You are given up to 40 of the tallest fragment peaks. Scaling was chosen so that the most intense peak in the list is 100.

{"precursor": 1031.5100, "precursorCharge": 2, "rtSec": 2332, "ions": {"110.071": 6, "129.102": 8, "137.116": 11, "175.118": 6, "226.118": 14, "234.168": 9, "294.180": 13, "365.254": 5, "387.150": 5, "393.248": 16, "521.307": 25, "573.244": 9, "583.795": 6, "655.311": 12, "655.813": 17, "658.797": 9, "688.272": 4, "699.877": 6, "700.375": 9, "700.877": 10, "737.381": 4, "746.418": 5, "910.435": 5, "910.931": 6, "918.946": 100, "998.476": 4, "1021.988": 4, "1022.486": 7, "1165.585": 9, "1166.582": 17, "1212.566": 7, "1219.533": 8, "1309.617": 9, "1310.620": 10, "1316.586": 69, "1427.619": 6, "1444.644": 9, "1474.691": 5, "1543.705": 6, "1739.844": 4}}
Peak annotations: y1 +R (175.118) | y11 (1219.533) | y12 +P (1316.586) | y12++ (658.797) | y13 +Q (1444.644) | y14 +V (1543.705) | y16 +PV (1739.844) | y17++ +P (918.946) | b2 +PQ (226.118) | b7 (746.418) | y13-NH3 (1427.619) | y17-NH3++ (910.435) | PPV internal (294.180) | PPVV internal (393.248) | PPVVQ internal (521.307) | y17-NH3++ 13C (910.931)
What it could be: {"PQPPVVQPPEEAMSGQQSR": "good, 90%"}
Monoisotopic mass: 2060.9949 Da
Explained intensity: 61%
Backbone bonds with an ion: 7 of 18
Protein match: Protein transport protein Sec16A (SEC16A, O15027)
Residues: 753-771
Protein's organism: Homo sapiens
Measured neutral mass: 2061.005 Da
Order taken from the database: P1-Q2, P4-V5, P9-S18

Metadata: Source organism: Homo sapiens. Recorded for this sample: strain: HEK293; material: cells; extract: total proteome; method: SILAC labelling; fraction: 06. Proteins were digested with trypsin. Precursor fragmentation: HCD.